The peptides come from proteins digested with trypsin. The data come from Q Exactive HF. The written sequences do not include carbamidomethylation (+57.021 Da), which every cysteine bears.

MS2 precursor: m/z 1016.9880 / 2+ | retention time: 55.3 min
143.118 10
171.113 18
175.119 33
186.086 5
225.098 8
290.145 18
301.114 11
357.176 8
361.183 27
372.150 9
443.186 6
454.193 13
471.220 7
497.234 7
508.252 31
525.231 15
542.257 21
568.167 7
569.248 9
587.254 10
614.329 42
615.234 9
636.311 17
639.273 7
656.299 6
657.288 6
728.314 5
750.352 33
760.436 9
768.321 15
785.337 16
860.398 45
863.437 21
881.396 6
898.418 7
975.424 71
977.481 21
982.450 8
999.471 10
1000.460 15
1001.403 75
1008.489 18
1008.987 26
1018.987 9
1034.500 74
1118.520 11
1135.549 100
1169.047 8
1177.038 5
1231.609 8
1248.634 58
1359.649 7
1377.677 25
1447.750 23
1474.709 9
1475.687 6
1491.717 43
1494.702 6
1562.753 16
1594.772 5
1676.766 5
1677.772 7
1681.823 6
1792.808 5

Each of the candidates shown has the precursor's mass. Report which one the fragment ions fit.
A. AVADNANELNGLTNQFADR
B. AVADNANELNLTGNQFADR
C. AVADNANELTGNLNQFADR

AVADNANELTGNLNQFADR, listed as C. b and y ion matches: 19 for A, 19 for B and 22 for C.

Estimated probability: 99%
Labelled peaks: 175.119: y1, 290.145: y2, 361.183: y3, 508.252: y4, 636.311: y5, 750.352: y6, 863.437: y7, 977.481: y8, 1034.500: y9, 1135.549: y10, 1248.634: y11, 1377.677: y12, 1491.717: y13, 1562.753: y14, 171.113: b2, 357.176: b4, 471.220: b5, 542.257: b6, 656.299: b7, 785.337: b8, 898.418: b9, 999.471: b10, 1118.520: y10-NH3, 1231.609: y11-NH3, 454.193: b5-NH3, 525.231: b6-NH3, 639.273: b7-NH3, 768.321: b8-NH3, 881.396: b9-NH3, 982.450: b10-NH3, 143.118: a2, 186.086: internal-NA, 301.114: internal-ADN, 372.150: internal-ADNA